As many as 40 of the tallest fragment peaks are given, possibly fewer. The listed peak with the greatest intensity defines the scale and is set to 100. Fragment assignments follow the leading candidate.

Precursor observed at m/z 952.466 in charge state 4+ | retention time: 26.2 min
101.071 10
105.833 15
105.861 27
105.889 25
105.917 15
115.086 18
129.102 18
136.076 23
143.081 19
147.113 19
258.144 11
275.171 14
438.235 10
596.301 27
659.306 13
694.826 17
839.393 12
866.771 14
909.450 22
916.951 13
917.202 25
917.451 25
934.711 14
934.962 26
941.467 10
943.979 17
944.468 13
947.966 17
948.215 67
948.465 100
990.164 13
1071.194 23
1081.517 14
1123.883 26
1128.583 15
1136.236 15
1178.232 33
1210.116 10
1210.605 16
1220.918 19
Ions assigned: 147.113 = y_1 | 275.171 = y_2 | 438.235 = y_3 | 596.301 = y_5 | 839.393 = y_7 | 1081.517 = y_9 | 943.979 = y_15++ | 1128.583 = y_18++ | 1210.116 = y_19++ | 1136.236 = y_27+++ | 916.951 = y_29++++ | 934.711 = y_30++++ | 143.081 = b_2 | 659.306 = b_11++ | 694.826 = b_12++ | 866.771 = b_21+++ | 909.450 = b_22+++ | 990.164 = b_24+++ | 1071.194 = b_26+++ | 1123.883 = b_28+++ | 1178.232 = b_29+++ | 1220.918 = b_30+++ | 129.102 = y_1-H2O | 258.144 = y_2-NH3 | 934.962 = y_15-H2O++ | 115.086 = a_2 | 947.966 = p-H2O++++ | 948.215 = p-NH3++++ | 101.071 = Q immonium | 136.076 = Y immonium | 917.202 = y_29++++ isotope | 917.451 = y_29++++ 2nd isotope | 948.465 = p-NH3++++ isotope
First choice: AAEEDIERFQQAYLQQKRQQHQEIQDSAYQK - 90%
Mods: none
Elemental formula: C163H252N50O56
Calculated mass: 3805.8408 Da
Bonds covered: 14 of 30
Organism: Akkermansia muciniphila
Neutral mass: 3805.835 Da
Stretches of unproven order: D5-Q11, L14-Q16, K17-H21, E23-I24, Q25-D26, S27-A28

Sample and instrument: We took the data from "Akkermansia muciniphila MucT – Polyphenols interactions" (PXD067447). The sample material stems from Akkermansia muciniphila ATCC BAA-835. Experimental condition: strain: MucT (ATCC BAA-835); material: cells; medium: basal medium; treatment: vehicle control; time: 21 h. Enzyme: trypsin. Mass spectrometer: Orbitrap Exploris 480. Fragmentation method: HCD.